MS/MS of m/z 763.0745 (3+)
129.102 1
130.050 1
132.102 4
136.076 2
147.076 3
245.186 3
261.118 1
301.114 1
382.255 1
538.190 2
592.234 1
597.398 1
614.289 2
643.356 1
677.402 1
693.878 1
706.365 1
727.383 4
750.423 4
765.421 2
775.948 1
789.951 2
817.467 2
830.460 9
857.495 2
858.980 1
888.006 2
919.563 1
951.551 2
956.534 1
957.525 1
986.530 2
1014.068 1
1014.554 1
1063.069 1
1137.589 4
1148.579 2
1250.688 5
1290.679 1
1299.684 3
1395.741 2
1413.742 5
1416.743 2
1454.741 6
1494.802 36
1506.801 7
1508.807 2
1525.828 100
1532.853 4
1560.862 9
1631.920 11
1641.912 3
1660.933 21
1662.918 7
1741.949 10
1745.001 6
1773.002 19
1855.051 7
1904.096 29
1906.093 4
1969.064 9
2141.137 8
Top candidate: KPRSFSGLTYLKSLYLDGNQ
Confidence: highly likely
Modifications: none | Matched intensity: 12% | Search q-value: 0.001 | Protein: Toll-like receptor 7 (TLR7, Q9NYK1) | Residues: 119-138 | Taxon: Homo sapiens | Neutral mass: 2286.202 Da | Residues the ladder does not order: K1-R3, S4-Y10, K12-L14, D17-G18
Peak identities:
  147.076 y1 +Q
  261.118 y2 +N
  382.255 b3 +KPR
  1137.589 b10
  1250.688 b11 +L
  789.951 b14(2+) +KSL
  1741.949 b15 +Y
  1855.051 b16 +L
  2141.137 b19 +DGN
  130.050 y1-17
  301.114 y3-17
  956.534 b9-18
  957.525 b9-17
  136.076 imm. Y

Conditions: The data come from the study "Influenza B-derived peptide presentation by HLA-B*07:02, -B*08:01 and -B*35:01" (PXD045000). The sample is from Homo sapiens. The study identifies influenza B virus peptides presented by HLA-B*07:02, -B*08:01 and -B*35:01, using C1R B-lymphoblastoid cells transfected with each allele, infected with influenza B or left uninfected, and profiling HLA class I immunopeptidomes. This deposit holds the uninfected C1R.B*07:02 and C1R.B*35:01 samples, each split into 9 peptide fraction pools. Sample details: strain: C1R.B*07:02; material: B-lymphoblastoid cells; genotype: transfected with HLA-B*07:02; treatment: uninfected; extract: HLA class I peptides immunopurified with W6/32 antibody; fraction: pool 3. The samples were not digested with a protease. Recorded on Q Exactive.